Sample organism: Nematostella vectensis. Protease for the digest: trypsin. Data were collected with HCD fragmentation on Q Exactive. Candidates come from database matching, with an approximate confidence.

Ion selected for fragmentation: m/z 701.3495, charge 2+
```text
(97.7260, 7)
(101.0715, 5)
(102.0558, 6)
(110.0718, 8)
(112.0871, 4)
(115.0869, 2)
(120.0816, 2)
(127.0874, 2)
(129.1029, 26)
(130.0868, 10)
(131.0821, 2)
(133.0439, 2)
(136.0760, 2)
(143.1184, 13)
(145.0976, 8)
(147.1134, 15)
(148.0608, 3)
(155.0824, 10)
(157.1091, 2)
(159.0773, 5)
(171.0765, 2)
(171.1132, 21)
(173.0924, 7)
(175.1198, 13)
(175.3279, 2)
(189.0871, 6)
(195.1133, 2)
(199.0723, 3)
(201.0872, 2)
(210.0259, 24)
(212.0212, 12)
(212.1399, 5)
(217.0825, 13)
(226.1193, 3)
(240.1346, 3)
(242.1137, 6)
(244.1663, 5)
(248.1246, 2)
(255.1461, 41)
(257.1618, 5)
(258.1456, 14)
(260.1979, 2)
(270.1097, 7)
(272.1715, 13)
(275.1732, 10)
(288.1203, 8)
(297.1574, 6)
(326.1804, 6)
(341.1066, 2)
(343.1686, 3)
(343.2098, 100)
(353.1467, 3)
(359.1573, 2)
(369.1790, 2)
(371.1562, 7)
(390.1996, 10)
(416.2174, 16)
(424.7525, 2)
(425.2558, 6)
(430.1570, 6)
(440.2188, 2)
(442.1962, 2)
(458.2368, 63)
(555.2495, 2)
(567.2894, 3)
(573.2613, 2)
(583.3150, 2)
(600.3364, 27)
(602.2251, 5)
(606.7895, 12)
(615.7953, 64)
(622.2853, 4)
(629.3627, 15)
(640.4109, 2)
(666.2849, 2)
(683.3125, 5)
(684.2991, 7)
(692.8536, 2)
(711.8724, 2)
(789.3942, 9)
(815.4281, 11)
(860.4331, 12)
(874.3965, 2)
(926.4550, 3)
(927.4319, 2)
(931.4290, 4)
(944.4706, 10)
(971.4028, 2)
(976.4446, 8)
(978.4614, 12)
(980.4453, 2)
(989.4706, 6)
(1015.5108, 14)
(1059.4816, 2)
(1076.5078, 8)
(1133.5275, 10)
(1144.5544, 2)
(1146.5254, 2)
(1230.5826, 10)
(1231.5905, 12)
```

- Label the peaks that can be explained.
  147.1134 = y1 | 275.1732 = y2 | 390.1996 = y3 | 600.3364 = y5 | 815.4281 = y7 | 944.4706 = y8 | 1015.5108 = y9 | 1144.5544 = y10 | 1231.5905 = y11 | 171.1132 = b2 | 258.1456 = b3 | 129.1029 = y1-H2O | 130.0868 = y1-NH3 | 257.1618 = y2-H2O | 583.3150 = y5-NH3 | 926.4550 = y8-H2O | 240.1346 = b3-H2O | 369.1790 = b4-H2O | 440.2188 = b5-H2O | 143.1184 = a2 | 270.1097 = int. ASE-H2O | 288.1203 = int. ASE | 359.1573 = int. ASEA | 442.1962 = int. ENTP | 101.0715 = immonium Q | 102.0558 = immonium E

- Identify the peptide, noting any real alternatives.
  1. VASEAENTPIDQK [99%]
Further peaks fit a co-eluting peptide: TAPGSEAC(+57.02)PNASIK (2+, m/z 701.84): 173.0924 = b2 | 260.1979 = y2 | 629.3627 = y6 | 789.3942 = y7 | 860.4331 = y8 | 989.4706 = y9 | 1076.5078 = y10 | 1133.5275 = y11 | 1230.5826 = y12